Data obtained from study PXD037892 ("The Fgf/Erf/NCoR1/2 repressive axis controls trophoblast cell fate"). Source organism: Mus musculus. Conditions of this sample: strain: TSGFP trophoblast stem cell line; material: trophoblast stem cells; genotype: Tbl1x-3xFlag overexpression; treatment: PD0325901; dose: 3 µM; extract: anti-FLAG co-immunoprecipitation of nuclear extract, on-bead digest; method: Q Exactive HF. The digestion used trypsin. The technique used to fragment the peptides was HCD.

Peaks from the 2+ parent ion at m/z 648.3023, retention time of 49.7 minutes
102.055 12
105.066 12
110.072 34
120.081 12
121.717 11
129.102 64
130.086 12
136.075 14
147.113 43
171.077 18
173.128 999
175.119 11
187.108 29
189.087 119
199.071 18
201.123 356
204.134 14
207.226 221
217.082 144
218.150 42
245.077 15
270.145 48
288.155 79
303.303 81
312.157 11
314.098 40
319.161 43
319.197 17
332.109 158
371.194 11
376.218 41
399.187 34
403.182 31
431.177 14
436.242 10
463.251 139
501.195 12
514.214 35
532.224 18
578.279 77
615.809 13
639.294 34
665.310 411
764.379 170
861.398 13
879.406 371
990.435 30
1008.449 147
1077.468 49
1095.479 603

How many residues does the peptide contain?
It contains 13 residues.

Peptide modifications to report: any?
No, none to report.

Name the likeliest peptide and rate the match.
1. SLSEDVSDSGTAK | 99%

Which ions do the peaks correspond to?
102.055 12 immonium E
105.066 12 unknown
110.072 34 unknown
120.081 12 unknown
121.717 11 unknown
129.102 64 y1-H2O
130.086 12 y1-NH3
136.075 14 unknown
147.113 43 y1
171.077 18 unknown
173.128 999 a2
175.119 11 unknown
187.108 29 int(VS)
189.087 119 int(SE-CO)
199.071 18 int(SE-H2O)
201.123 356 b2
204.134 14 unknown
207.226 221 unknown
217.082 144 int(SE)
218.150 42 y2
245.077 15 int(ED)
270.145 48 b3-H2O
288.155 79 b3
303.303 81 unknown
312.157 11 unknown
314.098 40 int(SED-H2O)
319.161 43 unknown
319.197 17 y3
332.109 158 int(SED)
371.194 11 unknown
376.218 41 y4
399.187 34 b4-H2O
403.182 31 unknown
431.177 14 int(SEDV)
436.242 10 unknown
463.251 139 y5
501.195 12 unknown
514.214 35 b5-H2O
532.224 18 b5
578.279 77 y6
615.809 13 unknown
639.294 34 precursor-H2O++
665.310 411 y7
764.379 170 y8
861.398 13 y9-H2O
879.406 371 y9
990.435 30 y10-H2O
1008.449 147 y10
1077.468 49 y11-H2O
1095.479 603 y11

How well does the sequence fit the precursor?
Referenced to the computed m/z of 648.3017, the error is +0.9 ppm.

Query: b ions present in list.
b2, b3 and b5.

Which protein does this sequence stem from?
Histone-lysine N-methyltransferase, H3 lysine-36 specific (Nsd1, O88491), residues 767 to 779.

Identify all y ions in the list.
y1, y2, y3, y4, y5, y6, y7, y8, y9, y10 and y11.